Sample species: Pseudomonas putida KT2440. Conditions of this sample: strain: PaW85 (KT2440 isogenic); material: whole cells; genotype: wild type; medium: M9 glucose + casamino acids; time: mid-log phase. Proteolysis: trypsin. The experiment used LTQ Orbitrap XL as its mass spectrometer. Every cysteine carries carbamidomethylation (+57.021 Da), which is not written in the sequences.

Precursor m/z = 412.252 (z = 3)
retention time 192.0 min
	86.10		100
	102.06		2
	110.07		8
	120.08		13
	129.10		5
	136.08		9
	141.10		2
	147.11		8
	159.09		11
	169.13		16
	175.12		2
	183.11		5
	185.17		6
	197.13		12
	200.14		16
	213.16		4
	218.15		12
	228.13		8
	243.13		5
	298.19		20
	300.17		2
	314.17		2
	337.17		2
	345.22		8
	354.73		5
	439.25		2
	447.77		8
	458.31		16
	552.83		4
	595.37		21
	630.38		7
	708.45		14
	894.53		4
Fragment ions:
ion	m/z
L/I immonium	86.10
H immonium	110.07
W immonium	159.09
y1	175.12
a2	200.14
b2	228.13
y5 2+	298.19
int. LW	300.17
y3	345.22
y6 2+	354.73
y7-NH3 2+	439.25
y7 2+	447.77
y4	458.31
y5	595.37
y6	708.45
y7	894.53
Top hit: LNLWLHIIGR (99%)
Monoisotopic mass: 1233.7346 Da
Explained intensity: 68%
Bond coverage: 7 of 9
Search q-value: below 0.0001
Measured neutral mass: 1233.734 Da
Residues the ladder does not order: L1-N2, I8-G9